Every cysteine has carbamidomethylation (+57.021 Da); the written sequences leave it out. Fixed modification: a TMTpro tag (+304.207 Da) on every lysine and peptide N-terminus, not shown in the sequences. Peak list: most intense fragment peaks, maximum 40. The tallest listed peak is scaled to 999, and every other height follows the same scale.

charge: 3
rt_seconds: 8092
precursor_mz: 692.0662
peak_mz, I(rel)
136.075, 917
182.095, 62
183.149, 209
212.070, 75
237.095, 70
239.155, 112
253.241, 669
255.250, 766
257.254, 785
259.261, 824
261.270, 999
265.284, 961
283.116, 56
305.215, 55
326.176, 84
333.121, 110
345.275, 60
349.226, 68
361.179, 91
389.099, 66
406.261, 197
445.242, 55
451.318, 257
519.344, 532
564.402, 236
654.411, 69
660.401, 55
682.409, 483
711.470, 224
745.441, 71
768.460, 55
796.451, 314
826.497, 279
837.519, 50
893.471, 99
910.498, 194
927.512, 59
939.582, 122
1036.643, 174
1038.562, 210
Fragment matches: immonium Y = 136.08, intact tag = 305.22, b1 = 406.26, y1 = 451.32, b2 = 519.34, y2 = 564.40, a3 = 654.41, b3 = 682.41, y3 = 711.47, a4 = 768.46, b4 = 796.45, y4 = 826.50, b5-NH3 = 893.47, b5 = 910.50, y5 = 939.58, y6 = 1036.64, b6 = 1038.56
Peptide matches:
* TLYNNQPIDFLK, very high, 99%
Modifications: only the fixed ones | Precursor error: +0.6 ppm | Backbone bonds with an ion: 11 of 11 | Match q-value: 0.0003 | Observed mass: 2073.177 Da

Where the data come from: Origin (species): Cricetulus griseus. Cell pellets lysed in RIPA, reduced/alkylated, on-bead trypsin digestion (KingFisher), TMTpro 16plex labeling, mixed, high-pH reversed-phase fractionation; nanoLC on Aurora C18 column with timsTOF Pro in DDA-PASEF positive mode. The sample: run type: fraction series; strain: CHO-K1 GS; material: cells; extract: tryptic peptides, high pH reversed-phase fraction; fraction: fraction 3. Protein digestion was performed with trypsin. Instrument = timsTOF Pro.